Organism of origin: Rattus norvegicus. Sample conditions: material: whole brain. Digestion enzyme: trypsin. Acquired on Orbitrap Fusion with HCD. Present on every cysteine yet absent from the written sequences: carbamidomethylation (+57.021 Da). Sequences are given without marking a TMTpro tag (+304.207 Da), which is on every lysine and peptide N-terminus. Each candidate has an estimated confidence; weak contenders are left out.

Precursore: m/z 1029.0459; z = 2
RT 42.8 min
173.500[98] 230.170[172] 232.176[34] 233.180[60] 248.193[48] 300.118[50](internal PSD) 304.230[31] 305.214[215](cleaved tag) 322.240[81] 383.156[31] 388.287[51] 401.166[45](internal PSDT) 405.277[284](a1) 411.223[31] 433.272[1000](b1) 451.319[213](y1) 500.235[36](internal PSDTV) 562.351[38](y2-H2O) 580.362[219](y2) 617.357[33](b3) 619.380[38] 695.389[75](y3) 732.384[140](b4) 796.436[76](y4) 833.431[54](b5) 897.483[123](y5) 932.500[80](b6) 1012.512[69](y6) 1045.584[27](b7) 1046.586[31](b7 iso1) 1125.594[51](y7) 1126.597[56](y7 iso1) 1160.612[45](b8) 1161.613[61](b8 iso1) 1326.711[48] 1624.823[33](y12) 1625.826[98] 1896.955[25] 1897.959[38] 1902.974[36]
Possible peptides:
- QPSDTVLDTTDEK	99%
Molecular formula: C75[13C]14H147N17[15N]4O33 | Theoretical neutral mass: 2056.0821 Da | Explained intensity: 77% | From protein: GPRIN family member 3 (Gprin3, A0ABK0LZG4) | Organism: Rattus norvegicus | Measured neutral mass: 2056.077 Da | Order not shown by the fragments: P2-S3